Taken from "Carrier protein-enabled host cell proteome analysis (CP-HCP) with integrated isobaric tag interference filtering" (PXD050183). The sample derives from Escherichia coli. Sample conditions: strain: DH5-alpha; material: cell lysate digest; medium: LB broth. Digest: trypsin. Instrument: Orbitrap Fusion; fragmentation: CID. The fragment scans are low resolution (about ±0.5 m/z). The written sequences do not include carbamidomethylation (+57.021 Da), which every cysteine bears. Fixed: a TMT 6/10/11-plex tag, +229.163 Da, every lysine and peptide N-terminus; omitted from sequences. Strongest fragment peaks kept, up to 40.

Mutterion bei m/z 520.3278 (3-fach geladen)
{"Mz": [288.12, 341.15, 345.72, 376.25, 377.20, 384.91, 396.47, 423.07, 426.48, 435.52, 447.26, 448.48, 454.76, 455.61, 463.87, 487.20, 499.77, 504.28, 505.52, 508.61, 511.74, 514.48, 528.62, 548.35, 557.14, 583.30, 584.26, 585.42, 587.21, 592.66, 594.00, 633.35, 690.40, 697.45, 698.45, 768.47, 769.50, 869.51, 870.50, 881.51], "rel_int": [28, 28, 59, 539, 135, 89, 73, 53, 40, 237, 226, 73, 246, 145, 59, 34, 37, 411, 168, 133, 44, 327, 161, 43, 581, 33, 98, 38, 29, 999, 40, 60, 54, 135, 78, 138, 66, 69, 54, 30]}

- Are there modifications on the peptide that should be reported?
  Modifications to report: none.

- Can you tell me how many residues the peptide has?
  It has 11 residues.

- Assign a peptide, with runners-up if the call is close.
  QIIIATGEGAK
Estimated confidence: 99%

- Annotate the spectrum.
  y5++ at 345.72, y1 at 376.25, y1 13C at 377.20, b5++ at 384.91, b6++ at 435.52, y2 at 447.26, b7-H2O++ at 454.76, b7++ at 463.87, y3 at 504.28, parent-H2O+++ at 514.48, b8++ at 528.62, b9++ at 557.14, b10-H2O++ at 583.30, b3 at 584.26, b3 13C at 585.42, b10++ at 592.66, y4 at 633.35, y5 at 690.40, b4 at 697.45, b4 13C at 698.45, b5 at 768.47, b5 13C at 769.50, b6 at 869.51

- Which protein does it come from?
  Alkyl hydroperoxide reductase subunit F (ahpF, P35340), residues 496 to 506.

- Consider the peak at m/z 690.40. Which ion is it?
  The peak at m/z 690.40 belongs to y5, i.e. the last 5 residues (GEGAK), charge 1+.